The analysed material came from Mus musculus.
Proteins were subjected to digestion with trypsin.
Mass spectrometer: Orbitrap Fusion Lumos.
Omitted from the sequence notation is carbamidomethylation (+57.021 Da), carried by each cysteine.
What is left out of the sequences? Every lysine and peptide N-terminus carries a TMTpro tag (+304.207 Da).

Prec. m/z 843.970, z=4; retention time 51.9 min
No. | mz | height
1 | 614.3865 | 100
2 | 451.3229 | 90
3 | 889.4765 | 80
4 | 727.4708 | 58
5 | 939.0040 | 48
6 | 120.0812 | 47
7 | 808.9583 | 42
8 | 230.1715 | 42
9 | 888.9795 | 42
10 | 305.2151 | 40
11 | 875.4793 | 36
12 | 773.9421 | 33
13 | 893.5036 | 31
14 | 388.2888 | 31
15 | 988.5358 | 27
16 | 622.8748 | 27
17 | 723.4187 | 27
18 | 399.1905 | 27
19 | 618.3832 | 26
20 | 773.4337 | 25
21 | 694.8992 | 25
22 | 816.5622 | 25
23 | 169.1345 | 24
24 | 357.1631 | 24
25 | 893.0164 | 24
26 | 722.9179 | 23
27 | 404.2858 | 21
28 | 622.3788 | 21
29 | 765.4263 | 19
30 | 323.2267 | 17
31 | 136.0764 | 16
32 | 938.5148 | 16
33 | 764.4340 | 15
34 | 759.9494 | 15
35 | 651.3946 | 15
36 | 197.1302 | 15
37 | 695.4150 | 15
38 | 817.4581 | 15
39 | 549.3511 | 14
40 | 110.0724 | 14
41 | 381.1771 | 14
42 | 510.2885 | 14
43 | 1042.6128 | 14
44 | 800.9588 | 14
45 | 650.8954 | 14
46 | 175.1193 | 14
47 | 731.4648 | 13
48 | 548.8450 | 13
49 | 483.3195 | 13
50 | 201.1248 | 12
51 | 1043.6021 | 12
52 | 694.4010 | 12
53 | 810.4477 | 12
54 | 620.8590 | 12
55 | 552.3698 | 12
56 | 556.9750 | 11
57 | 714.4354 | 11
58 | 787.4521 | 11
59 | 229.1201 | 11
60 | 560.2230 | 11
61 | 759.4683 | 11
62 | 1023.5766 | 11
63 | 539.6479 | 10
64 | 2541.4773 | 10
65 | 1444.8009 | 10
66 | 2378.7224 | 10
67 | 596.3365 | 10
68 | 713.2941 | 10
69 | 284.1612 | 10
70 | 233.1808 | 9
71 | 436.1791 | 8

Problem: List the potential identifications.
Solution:
1. VKEMFGSGTACVVCPVSDILYK, probability 90%

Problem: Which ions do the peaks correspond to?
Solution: [(120.0812, "imm. F"), (136.0764, "imm. Y"), (284.1612, "int. PVS"), (305.2151, "whole tag"), (357.1631, "int. VCP"), (399.1905, "int. PVSD"), (404.2858, "b1"), (451.3229, "y1"), (483.3195, "b3++"), (548.8450, "b4++"), (549.3511, "b4++ 13C"), (614.3865, "y2"), (622.3788, "b5++"), (622.8748, "b5++ 13C"), (650.8954, "b6++"), (651.3946, "b6++ 13C"), (694.4010, "b7++"), (722.9179, "b8++"), (723.4187, "b8++ 13C"), (727.4708, "y3"), (764.4340, "b9-H2O++"), (773.4337, "b9++"), (773.9421, "b9++ 13C"), (808.9583, "b10++"), (888.9795, "b11++"), (889.4765, "b11++ 13C"), (938.5148, "b12++"), (1042.6128, "y6"), (1444.8009, "b8")]

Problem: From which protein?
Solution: Branched-chain-amino-acid aminotransferase, cytosolic (Bcat1, P24288), residues 325 to 346.